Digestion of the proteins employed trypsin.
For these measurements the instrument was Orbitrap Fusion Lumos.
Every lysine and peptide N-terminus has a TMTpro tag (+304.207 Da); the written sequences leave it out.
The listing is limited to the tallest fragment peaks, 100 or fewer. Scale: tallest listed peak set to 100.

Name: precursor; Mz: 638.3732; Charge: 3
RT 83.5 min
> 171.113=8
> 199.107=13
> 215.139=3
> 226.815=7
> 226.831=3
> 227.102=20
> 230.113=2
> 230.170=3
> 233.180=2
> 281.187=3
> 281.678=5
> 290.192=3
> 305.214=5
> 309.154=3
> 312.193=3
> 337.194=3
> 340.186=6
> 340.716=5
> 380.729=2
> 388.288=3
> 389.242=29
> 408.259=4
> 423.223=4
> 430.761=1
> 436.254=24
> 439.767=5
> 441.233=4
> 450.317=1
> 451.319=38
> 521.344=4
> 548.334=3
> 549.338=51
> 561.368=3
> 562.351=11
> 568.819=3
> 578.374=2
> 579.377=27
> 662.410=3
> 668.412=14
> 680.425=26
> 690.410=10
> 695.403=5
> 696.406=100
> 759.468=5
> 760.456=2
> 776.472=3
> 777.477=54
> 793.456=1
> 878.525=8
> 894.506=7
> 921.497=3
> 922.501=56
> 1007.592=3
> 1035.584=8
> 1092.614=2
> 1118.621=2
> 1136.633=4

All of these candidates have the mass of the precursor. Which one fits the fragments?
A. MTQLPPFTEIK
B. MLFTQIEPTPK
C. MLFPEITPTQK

C = MLFPEITPTQK. Count of matched b and y ions: 2 for A, 4 for B and 16 for C.

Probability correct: 99%
Identified fragments: 696.406 b3, 922.501 b5, 777.477 y4, 549.338 b2, 451.319 y1, 389.242 y4^2+, 579.377 y2, 680.425 y3, 436.254 b1, 227.102 int. PE, 668.412 a3, 199.107 int. TP, 562.351 y2-NH3, 878.525 y5, 1035.584 b6, 171.113 int. TP-CO, 894.506 a5, 340.186 int. PEI, 340.716 y3^2+, 305.214 whole tag, 759.468 y4-H2O, 281.678 y2-NH3^2+, 439.767 y5^2+, 1136.633 b7, 408.259 a1, 521.344 a2, 441.233 int. PEIT, 561.368 y2-H2O, 290.192 y2^2+, 215.139 int. IT, 312.193 int. ITP, 662.410 y3-H2O, 1007.592 a6, 380.729 y4-NH3^2+, 1118.621 b7-H2O, 230.113 int. TQ, 760.456 y4-NH3, 793.456 b4, 430.761 y5-H2O^2+